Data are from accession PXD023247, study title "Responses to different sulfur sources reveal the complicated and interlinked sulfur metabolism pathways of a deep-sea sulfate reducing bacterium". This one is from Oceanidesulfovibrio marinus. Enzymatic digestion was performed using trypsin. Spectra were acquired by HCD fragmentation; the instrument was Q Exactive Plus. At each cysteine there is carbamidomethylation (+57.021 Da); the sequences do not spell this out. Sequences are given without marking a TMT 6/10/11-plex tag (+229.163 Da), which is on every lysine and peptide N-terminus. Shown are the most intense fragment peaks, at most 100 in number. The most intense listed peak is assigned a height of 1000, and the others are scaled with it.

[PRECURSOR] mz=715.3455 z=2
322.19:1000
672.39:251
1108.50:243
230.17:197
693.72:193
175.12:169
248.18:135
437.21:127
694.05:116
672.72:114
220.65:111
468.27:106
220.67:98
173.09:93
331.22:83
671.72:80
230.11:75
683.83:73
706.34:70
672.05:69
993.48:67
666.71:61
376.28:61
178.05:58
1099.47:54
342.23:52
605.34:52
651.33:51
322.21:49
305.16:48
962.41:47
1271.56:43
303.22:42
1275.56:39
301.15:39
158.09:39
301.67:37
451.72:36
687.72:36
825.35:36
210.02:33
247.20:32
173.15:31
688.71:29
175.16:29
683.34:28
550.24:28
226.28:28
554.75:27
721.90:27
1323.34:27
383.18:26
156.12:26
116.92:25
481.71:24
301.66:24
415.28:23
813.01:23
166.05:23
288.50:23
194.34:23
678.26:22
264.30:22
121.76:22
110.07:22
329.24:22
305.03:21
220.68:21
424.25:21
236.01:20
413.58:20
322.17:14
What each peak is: 175.12 y1 +R, 322.19 y2 +F, 437.21 y3 +D, 825.35 y6 +CID, 962.41 y7 +H, 481.71 y7++, 1099.47 y8 +H, 550.24 y8++, 331.22 b1 +T, 468.27 b2 +H, 605.34 b3 +H, 383.18 b4++ +C, 993.48 b6 +ID, 1108.50 b7 +D, 554.75 b7++, 158.09 y1-NH3, 305.16 y2-NH3, 303.22 a1, 706.34 prec-H2O++, 110.07 Imm-H, 230.17 cleaved tag
Assignment: THHCIDDFR
Confidence: 99%
Close rivals: -
PTMs: only the fixed ones | Formula: C58[13C]4H93N18[15N]O18S | Calculated monoisotopic mass: 1428.6771 Da | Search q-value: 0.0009 | Source protein: Dissimilatory-type sulfite reductase subunit beta (dsrB, A0A6P1ZKV4) | Residues: 358-366 | Protein's organism: Oceanidesulfovibrio marinus | Precursor neutral mass: 1428.676 Da